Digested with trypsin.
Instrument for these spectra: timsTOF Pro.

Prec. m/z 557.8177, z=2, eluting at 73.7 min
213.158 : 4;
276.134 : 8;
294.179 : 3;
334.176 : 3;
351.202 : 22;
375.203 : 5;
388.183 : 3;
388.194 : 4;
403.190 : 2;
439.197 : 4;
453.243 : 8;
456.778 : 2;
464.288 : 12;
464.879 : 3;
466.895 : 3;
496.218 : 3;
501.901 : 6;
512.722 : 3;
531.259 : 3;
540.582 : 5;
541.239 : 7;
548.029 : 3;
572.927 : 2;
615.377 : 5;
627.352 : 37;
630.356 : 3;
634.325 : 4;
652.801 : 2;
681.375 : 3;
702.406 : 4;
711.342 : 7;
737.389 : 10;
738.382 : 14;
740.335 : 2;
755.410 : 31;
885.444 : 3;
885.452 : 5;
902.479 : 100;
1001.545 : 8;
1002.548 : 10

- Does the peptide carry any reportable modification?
  No, nothing to report.

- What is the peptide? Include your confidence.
  IVFQYLGFK (0.99)

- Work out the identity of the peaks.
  {"902.479": "y7", "627.352": "y5", "755.410": "y6", "351.202": "y3", "738.382": "y6-17", "464.288": "y4", "1002.548": "y8 isotope", "276.134": "internal-FQ", "1001.545": "y8", "885.452": "y7-17", "375.203": "internal-VFQ", "439.197": "internal-FQY", "634.325": "b5-17", "213.158": "b2", "294.179": "y2", "334.176": "y3-17"}

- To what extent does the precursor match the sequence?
  The deviation from the calculated m/z of 557.8184 is -1.3 ppm.